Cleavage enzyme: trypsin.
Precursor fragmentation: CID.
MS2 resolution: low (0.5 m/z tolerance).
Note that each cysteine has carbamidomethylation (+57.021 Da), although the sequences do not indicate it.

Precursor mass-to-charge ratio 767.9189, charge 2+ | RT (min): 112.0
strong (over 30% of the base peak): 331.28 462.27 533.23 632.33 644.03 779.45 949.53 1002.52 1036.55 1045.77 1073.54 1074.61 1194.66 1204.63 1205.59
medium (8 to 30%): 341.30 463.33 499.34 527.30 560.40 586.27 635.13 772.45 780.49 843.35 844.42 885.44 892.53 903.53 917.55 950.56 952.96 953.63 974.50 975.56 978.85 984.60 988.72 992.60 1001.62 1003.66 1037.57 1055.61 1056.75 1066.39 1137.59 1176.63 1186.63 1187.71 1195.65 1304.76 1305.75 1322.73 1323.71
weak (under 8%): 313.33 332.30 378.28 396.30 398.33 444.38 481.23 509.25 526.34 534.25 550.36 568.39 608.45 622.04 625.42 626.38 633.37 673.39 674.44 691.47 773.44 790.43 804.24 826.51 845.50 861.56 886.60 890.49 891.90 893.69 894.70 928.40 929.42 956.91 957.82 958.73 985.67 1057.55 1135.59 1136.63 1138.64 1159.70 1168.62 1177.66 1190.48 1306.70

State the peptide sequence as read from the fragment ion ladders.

The precursor ion (m/z 767.9189, charge 2+) has a neutral mass of 1533.823 Da.

From a start of water plus a proton (19.018), the y ions read from the C-terminal end:
y? 331.28: +312.26 = maybe R + R
y? 462.27: +130.99 = M
y? 533.23: +70.96 = A
y? 632.33: +99.10 = V
y? 779.45: +147.12 = F
y? 892.53: +113.08 = L/I
y? 949.53: +57.00 = G
y? 1036.55: +87.02 = S
y? 1137.59: +101.04 = T
y? 1194.66: +57.07 = G
y? 1322.73: +128.07 = K/Q
Delta mass, final y ion to intact peptide (MH+): 212.10 = a gap that fits D + P, or L/I + V (order open)

b series, N-terminal residue first, counted from a proton (1.007):
b? 341.30: +340.29 = an unassigned stretch
b? 398.33: +57.03 = G
b? 499.34: +101.01 = T
b? 586.27: +86.93 = S
b? 903.53: +317.26 = a gap that fits M + W (order open)
b? 1002.52: +98.99 = V
b? 1073.54: +71.02 = A
b? 1204.63: +131.09 = M
Step from the last b ion to MH+ less water: 312.19 = maybe R + R

Putting the steps together: [gap 212.10](K/Q)GTSGLFVAM[gap 312.26]. This is not a full sequence. Mass does not tell L from I, so L stands for either.

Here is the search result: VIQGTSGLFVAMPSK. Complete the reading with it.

Gap 212.10 -> VI (212.152)
Gap 312.26 -> PSK (312.180)
Whole peptide: calculated 1533.823 Da, measured 1533.823.

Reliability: very high, 99%
Assigned peaks: y3 = 331.28, b3 = 341.30, b4 = 398.33, y4 = 462.27, y4 isotope = 463.33, b5-H2O = 481.23, b5 = 499.34, y5 = 533.23, y5 isotope = 534.25, y11-H2O^2 = 560.40, b6-H2O = 568.39, b6 = 586.27, b7-H2O = 625.42, b7-NH3 = 626.38, y6 = 632.33, y6 isotope = 633.37, y7 = 779.45, y7 isotope = 780.49, b9-H2O = 885.44, y8 = 892.53, y8 isotope = 893.69, b9 = 903.53, y9 = 949.53, y9 isotope = 950.56, b10-H2O = 984.60, b10 = 1002.52, b10 isotope = 1003.66, y10 = 1036.55, y10 isotope = 1037.57, b11-H2O = 1055.61, b11-H2O isotope = 1056.75, b11 = 1073.54, b11 isotope = 1074.61, y11 = 1137.59, y11 isotope = 1138.64, y12-H2O or a12 = 1176.63, b12-H2O = 1186.63, b12-H2O isotope = 1187.71, y12 = 1194.66, y12 isotope = 1195.65, b12 = 1204.63, b12 isotope = 1205.59, y13 = 1322.73, y13 isotope = 1323.71